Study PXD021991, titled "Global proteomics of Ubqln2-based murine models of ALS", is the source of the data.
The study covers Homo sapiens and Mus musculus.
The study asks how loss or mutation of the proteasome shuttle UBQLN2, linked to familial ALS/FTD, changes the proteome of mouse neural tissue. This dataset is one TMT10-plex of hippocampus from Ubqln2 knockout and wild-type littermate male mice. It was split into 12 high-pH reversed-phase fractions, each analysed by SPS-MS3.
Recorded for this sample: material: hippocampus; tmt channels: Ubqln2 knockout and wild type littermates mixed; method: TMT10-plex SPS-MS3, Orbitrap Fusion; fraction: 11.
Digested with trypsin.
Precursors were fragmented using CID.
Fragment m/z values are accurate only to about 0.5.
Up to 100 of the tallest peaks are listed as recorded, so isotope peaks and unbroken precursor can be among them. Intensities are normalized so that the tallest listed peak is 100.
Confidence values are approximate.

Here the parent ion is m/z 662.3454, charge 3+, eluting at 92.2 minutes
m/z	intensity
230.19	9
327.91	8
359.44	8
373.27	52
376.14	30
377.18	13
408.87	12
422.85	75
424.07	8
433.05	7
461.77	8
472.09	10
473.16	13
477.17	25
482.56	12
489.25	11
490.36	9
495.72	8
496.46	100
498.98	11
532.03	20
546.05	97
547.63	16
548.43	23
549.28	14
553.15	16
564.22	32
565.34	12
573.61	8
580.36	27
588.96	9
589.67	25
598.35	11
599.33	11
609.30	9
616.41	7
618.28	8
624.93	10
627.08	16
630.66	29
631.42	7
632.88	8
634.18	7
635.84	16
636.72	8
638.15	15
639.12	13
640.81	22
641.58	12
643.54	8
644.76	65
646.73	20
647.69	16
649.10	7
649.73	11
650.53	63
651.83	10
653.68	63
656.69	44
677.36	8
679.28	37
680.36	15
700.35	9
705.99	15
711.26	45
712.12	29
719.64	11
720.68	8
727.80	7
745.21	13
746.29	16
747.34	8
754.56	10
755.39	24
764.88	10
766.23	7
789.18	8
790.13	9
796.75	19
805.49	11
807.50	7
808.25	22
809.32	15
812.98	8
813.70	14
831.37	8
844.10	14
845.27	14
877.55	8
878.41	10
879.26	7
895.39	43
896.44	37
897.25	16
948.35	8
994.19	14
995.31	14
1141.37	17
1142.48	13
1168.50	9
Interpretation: (tmt)-FAC(cam)HVFVSEDSTK(tmt)
Probability: 99%
PTMs: a TMT 6/10/11-plex tag on the N-terminus, carbamidomethylation on C3 and a TMT 6/10/11-plex tag on K13; Formula: C83[13C]8H139N19[15N]2O26S; Mass error: +0.7 ppm; Cleavages seen: 9 of 12; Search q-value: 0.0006; Neutral mass: 1984.014 Da
Interpreted peaks:
m/z 376.14: y1
m/z 477.17: y2
m/z 564.22: y3
m/z 679.28: y4
m/z 808.25: y5
m/z 895.39: y6
m/z 745.21: b4
m/z 373.27: b4++
m/z 422.85: b5++
m/z 496.46: b6++
m/z 546.05: b7++
m/z 589.67: b8++
m/z 653.68: b9++
m/z 711.26: b10++
m/z 805.49: b12++
m/z 644.76: b9-H2O++
m/z 565.34: y3 isotope
m/z 680.36: y4 isotope